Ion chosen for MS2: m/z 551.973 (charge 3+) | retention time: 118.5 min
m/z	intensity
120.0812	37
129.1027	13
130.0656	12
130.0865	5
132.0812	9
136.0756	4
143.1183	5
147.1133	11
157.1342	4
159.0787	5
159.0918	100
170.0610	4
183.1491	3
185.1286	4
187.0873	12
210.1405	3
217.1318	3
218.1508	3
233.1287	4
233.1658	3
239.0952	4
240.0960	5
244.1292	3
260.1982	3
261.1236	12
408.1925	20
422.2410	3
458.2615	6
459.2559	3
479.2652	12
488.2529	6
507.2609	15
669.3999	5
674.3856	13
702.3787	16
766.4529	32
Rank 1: KDTLPFWPYFVIK (confidence 99%)
Theoretical neutral mass: 1652.8967 Da
Cleavages seen: 7 of 12
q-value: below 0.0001
Measured neutral mass: 1652.897 Da
Peak annotations: 120.0812 = imm(F) | 129.1027 = y1-18 | 130.0865 = y1-17 | 136.0756 = imm(Y) | 147.1133 = y1 | 159.0918 = imm(W) | 233.1287 = int PY-28 | 244.1292 = b2 | 260.1982 = y2 | 261.1236 = int PY | 408.1925 = int PYF | 458.2615 = b4 | 507.2609 = int PYFV | 669.3999 = y5 | 674.3856 = a6 | 702.3787 = b6 | 766.4529 = y6

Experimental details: Species: Paracoccus denitrificans PD1222. Conditions of this sample: strain: PD1222; material: cells; time: mid-exponential phase; extract: SDS lysate, tryptic peptides (SP3). The proteins were cleaved with trypsin. Measurements were performed with Q Exactive as the instrument.